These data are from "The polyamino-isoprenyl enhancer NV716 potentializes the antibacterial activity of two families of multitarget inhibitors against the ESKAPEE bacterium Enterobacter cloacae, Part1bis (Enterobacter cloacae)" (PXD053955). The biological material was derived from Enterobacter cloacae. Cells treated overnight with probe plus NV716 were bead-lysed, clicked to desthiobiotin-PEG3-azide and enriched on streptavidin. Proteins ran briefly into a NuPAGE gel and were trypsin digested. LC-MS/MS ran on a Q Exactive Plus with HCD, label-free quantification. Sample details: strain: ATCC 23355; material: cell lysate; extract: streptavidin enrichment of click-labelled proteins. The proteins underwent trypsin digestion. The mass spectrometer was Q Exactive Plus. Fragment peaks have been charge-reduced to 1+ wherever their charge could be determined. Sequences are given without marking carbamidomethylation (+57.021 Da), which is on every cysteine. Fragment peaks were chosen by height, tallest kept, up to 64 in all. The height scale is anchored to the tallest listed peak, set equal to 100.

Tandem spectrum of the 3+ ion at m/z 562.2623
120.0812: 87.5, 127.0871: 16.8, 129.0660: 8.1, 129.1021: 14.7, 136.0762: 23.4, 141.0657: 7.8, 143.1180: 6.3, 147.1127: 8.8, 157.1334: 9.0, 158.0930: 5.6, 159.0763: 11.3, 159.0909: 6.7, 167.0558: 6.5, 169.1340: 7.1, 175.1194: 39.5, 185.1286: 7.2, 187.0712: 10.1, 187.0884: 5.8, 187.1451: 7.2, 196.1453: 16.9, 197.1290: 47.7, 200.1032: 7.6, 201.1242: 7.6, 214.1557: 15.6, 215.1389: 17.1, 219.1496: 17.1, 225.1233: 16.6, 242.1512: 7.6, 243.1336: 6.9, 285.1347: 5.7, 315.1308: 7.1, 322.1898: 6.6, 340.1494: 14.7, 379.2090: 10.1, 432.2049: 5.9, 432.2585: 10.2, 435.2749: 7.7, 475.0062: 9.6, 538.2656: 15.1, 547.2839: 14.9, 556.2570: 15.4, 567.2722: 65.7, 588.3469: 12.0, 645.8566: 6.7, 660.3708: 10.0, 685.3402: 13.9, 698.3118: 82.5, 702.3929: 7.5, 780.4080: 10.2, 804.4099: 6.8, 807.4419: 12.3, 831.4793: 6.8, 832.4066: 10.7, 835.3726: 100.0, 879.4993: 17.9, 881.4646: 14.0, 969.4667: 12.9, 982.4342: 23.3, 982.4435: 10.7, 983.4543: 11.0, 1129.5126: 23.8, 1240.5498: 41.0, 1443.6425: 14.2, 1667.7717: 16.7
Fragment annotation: {"F immonium": 120.0812, "y1-NH3": 158.0930, "int. DA-CO": 159.0763, "y1": 175.1194, "int. DA": 187.0712, "int. AQ": 200.1032, "a2": 214.1557, "b2-NH3": 225.1233, "b2": 242.1512, "int. FH": 285.1347, "int. DAQ": 315.1308, "y2": 322.1898, "b3-NH3": 340.1494, "y3": 379.2090, "int. FFH": 432.2049, "b5-H2O": 538.2656, "prec-H2O+++": 556.2570, "y5": 567.2722, "b6-H2O": 685.3402, "y6": 698.3118, "b7-H2O": 832.4066, "y7": 835.3726, "b8-H2O": 969.4667, "y8": 982.4342, "y9": 1129.5126, "y10-NH3": 1240.5498, "y12": 1443.6425}
Peptide: QLDAQFFHMGMGFR
Confidence: 99%
Not ruled out: none close
Mods: none; Cleavages seen: 9 of 13; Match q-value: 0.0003; From protein: Glucans biosynthesis protein D (mdoD, A0ABD0BZE4); Species: Enterobacter cloacae; Precursor neutral mass: 1683.765 Da; Residues whose order the peaks leave open: Q1-L2, D3-Q5, G10-M11